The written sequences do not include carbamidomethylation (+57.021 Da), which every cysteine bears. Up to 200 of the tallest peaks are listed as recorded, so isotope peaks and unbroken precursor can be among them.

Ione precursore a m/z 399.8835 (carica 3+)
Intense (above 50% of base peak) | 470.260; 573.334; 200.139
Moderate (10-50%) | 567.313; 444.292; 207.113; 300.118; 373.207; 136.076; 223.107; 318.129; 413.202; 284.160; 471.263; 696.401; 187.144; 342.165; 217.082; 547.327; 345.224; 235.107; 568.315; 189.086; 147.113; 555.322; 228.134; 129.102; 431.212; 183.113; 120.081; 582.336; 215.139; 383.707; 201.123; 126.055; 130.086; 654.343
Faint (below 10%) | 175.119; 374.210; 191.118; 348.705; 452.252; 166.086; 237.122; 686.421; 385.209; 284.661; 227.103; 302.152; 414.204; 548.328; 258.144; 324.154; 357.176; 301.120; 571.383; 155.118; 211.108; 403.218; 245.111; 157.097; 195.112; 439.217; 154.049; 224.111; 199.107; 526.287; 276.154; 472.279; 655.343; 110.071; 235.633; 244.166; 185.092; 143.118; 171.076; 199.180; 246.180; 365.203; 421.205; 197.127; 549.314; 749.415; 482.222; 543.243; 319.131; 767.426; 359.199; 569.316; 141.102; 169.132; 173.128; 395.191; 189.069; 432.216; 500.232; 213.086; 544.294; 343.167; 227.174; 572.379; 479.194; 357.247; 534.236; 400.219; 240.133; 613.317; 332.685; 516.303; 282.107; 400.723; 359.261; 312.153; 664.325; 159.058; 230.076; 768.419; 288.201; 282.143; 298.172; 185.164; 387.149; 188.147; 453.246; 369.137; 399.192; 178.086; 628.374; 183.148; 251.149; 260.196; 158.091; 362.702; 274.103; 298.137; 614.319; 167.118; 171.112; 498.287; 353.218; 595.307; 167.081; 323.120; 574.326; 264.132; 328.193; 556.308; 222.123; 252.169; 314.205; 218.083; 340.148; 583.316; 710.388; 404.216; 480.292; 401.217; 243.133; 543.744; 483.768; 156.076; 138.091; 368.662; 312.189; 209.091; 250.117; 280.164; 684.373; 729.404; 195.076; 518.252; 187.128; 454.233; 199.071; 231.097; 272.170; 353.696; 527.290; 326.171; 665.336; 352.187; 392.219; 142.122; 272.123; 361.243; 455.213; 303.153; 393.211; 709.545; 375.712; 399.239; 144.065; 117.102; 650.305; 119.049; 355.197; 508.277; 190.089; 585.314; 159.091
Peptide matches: {"SETILSPPPEK": "99%"}
Elemental formula: C53H88N12O19; Monoisotopic mass: 1196.6289 Da; Bond coverage: 9 of 10; Source protein: Core histone macro-H2A.2 (MACROH2A2, Q9P0M6)
Peak assignments: y1+ at 147.113 | y2+ at 276.154 | y3+ at 373.207 | y4+ at 470.260 | y4++ at 235.633 | y5+ at 567.313 | y5++ at 284.160 | y6+ at 654.343 | y7+ at 767.426 | b2+ at 217.082 | b3+ at 318.129 | b4+ at 431.212 | b5+ at 544.294 | y1-H2O+ at 129.102 | y1-NH3+ at 130.086 | y2-H2O+ at 258.144 | y3-H2O+ at 355.197 | y4-H2O+ at 452.252 | y7-H2O+ at 749.415 | b2-H2O+ at 199.071 | b3-H2O+ at 300.118 | b4-H2O+ at 413.202 | b5-H2O+ at 526.287 | b6-H2O+ at 613.317 | a2+ at 189.086 | a4+ at 403.218 | a5+ at 516.303 | SPP-H2O internal at 264.132 | LSP-H2O internal at 280.164 | SPP internal at 282.143 | LSP internal at 298.172 | ILS internal at 314.205 | PPE internal at 324.154 | PPPE internal at 421.205 | a2+ M+1 at 190.089 | b2+ M+1 at 218.083 | y5++ M+1 at 284.661 | b3-H2O+ M+1 at 301.120 | b3+ M+1 at 319.131 | y3+ M+1 at 374.210 | b4-H2O+ M+1 at 414.204 | b4+ M+1 at 432.216 | y4+ M+1 at 471.263 | b5-H2O+ M+1 at 527.290 | y5+ M+1 at 568.315 | y5+ M+2 at 569.316 | b6-H2O+ M+1 at 614.319 | y6+ M+1 at 655.343

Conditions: Sampled organism(s): Homo sapiens. Peptides were generated by digestion with trypsin. Fragmentation: HCD.